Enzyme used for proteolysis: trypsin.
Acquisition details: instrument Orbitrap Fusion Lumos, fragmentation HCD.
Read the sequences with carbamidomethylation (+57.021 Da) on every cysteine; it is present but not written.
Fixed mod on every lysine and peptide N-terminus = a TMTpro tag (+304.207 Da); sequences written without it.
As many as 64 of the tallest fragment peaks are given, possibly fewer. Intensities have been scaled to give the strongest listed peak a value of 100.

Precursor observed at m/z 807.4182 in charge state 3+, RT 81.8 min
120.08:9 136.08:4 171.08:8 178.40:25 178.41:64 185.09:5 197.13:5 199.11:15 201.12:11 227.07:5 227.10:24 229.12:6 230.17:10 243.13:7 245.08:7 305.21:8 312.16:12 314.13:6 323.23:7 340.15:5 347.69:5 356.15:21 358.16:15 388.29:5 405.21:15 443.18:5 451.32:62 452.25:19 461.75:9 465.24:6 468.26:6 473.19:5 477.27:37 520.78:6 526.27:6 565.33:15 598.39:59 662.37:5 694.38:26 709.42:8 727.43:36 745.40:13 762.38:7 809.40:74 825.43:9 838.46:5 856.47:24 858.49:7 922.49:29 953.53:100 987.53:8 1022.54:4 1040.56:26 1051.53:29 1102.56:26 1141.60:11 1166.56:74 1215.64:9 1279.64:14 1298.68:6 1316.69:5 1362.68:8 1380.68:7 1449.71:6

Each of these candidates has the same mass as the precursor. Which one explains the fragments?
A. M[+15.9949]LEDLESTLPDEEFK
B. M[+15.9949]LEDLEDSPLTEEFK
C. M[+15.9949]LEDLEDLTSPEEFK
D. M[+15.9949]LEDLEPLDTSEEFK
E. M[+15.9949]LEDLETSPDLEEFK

M[+15.9949]LEDLEDLTSPEEFK, option C. Matching b and y ions: 10 for A, 11 for B, 18 for C, 10 for D and 10 for E.

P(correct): 0.99
Explained peaks:
| m/z | ion |
|---|---|
| 953.53 | y5 |
| 809.40 | b4 |
| 1166.56 | b7 |
| 451.32 | y1 |
| 598.39 | y2 |
| 477.27 | y5²⁺ |
| 727.43 | y3 |
| 922.49 | b5 |
| 1051.53 | b6 |
| 1040.56 | y6 |
| 694.38 | b3 |
| 1102.56 | b7-CH4SO |
| 227.10 | internal-PE |
| 856.47 | y4 |
| 356.15 | internal-PEE |
| 452.25 | b1 |
| 199.11 | internal-PE-CO |
| 565.33 | b2 |
| 358.16 | internal-LED |
| 1279.64 | b8 |
| 745.40 | b4-CH4SO |
| 1141.60 | y7 |
| 201.12 | internal-DL-CO |
| 120.08 | immonium F |
| 1215.64 | b8-CH4SO |
| 709.42 | y3-H2O |
| 987.53 | b6-CH4SO |
| 305.21 | whole tag |
| 1362.68 | b9-H2O |
| 245.08 | internal-ED |
| 243.13 | internal-LE |
| 858.49 | b5-CH4SO |
| 1380.68 | b9 |
| 520.78 | y6²⁺ |
| 1449.71 | b10-H2O |
| 229.12 | internal-DL |
| 314.13 | internal-SPE |
| 468.26 | y5-H2O²⁺ |
| 227.07 | internal-ED-H2O |
| 1316.69 | b9-CH4SO |
| 473.19 | internal-DLED |
| 185.09 | internal-SP |
| 340.15 | internal-LED-H2O |
| 838.46 | y4-H2O |
| 443.18 | internal-SPEE |
| 1022.54 | y6-H2O |